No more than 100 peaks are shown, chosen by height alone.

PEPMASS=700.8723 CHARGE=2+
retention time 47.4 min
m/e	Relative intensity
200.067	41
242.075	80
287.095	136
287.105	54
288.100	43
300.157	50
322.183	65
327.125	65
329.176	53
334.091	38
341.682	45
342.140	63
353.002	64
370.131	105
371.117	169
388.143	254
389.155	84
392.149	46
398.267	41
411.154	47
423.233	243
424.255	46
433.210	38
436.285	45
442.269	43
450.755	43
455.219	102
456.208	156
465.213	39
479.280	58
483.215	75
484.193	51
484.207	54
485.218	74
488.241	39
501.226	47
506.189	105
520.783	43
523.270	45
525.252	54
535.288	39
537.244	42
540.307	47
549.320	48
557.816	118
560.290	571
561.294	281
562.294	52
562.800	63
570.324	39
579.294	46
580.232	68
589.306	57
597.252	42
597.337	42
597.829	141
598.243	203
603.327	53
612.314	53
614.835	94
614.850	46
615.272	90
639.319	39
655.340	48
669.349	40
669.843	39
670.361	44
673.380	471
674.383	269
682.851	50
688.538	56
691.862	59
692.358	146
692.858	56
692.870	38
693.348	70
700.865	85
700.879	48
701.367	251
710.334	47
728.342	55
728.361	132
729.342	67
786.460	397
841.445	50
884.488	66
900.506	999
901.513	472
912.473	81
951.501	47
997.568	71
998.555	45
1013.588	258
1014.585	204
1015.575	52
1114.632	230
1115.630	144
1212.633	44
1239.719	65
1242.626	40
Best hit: [Carbamidomethyl]-DNTINLIHTFR, 0.55 / D[Carbamidomethyl]NTINLIHTFR, 0.30
Source protein: Actin-related protein 2/3 complex subunit 2 (ARPC2, O15144) | Residues: 238-248 | Protein's organism: Homo sapiens
Fragment matches, assuming the first: 287.10 b2, 288.10 b2+i, 322.18 y2, 370.13 b3-H2O, 371.12 b3-NH3, 388.14 b3, 423.23 y3, 450.76 y7²⁺, 483.22 b4-H2O, 484.21 b4-NH3, 501.23 b4, 557.82 y9²⁺, 560.29 y4, 561.29 y4+i, 562.29 y4+2i, 597.25 b5-H2O, 598.24 b5-NH3, 614.85 y10²⁺, 615.27 b5, 673.38 y5, 674.38 y5+i, 691.86 p-H2O²⁺, 692.36 p-NH3²⁺, 692.86 p-NH3²⁺+i, 700.87 p²⁺, 710.33 b6-H2O, 728.36 b6, 786.46 y6, 841.45 b7, 900.51 y7, 901.51 y7+i, 1013.59 y8, 1014.59 y8+i, 1114.63 y9, 1115.63 y9+i

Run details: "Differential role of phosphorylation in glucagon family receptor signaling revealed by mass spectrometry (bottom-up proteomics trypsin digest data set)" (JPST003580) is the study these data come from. Species sampled: Homo sapiens. Experimental condition: strain: FreeStyle 293-F; material: cells; treatment: glucagon (1-29); dose: 1 µM; time: 10 min. Proteins were digested with trypsin.